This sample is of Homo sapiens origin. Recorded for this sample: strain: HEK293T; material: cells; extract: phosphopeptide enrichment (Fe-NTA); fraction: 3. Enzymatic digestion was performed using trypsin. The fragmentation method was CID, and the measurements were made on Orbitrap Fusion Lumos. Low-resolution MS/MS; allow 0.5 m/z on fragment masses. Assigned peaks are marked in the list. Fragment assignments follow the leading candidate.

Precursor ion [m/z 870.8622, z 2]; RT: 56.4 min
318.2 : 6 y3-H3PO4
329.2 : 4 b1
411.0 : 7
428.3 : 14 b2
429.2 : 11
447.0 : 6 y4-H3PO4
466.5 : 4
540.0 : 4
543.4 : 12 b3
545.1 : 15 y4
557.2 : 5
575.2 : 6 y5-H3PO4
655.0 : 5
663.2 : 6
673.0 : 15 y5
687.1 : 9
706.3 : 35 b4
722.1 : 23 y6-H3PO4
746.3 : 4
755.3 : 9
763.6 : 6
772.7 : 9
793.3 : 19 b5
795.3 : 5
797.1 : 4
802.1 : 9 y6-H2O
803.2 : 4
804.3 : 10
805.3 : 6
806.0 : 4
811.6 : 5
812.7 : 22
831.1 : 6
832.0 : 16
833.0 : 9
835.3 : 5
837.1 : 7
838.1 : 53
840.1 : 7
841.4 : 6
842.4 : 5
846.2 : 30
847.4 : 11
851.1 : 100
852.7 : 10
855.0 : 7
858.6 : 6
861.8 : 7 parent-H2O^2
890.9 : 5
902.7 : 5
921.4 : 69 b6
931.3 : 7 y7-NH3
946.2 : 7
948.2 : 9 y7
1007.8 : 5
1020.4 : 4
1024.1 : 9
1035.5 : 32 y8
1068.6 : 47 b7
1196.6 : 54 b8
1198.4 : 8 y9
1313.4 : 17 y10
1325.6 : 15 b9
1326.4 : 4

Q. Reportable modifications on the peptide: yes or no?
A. Yes: a TMT 6/10/11-plex tag on the N-terminus and phosphorylation on S10.

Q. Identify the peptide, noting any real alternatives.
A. [+229.1629]-VVDYSQFQES[+79.9663]DD - 99%